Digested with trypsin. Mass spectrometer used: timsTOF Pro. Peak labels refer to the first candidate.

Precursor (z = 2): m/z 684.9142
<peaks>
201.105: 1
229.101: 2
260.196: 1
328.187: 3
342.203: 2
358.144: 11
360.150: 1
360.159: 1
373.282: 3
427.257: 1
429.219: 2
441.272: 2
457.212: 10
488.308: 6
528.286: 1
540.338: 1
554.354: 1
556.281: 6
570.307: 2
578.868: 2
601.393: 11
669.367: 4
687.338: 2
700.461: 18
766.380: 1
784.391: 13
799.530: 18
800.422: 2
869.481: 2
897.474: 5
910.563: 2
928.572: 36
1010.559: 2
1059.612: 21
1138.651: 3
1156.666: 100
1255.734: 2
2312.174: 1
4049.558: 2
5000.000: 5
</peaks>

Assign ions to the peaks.
- 260.196: y2 +LK
- 373.282: y3 +L
- 488.308: y4 +D
- 601.393: y5 +L
- 700.461: y6 +V
- 799.530: y7 +V
- 928.572: y8 +E
- 1059.612: y9 +M
- 1156.666: y10 +P
- 1255.734: y11 +V
- 669.367: b6
- 910.563: y8-18
- 1138.651: y10-18
- 201.105: PM-28 internal
- 229.101: PM internal
- 328.187: EVV internal
- 342.203: LDL internal
- 358.144: PME internal
- 360.159: MEV internal
- 427.257: VVLD internal
- 441.272: EVVL internal
- 457.212: VPME internal
- 556.281: PMEVV internal

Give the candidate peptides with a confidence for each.
* LVPMEVVLDLLK [0.99]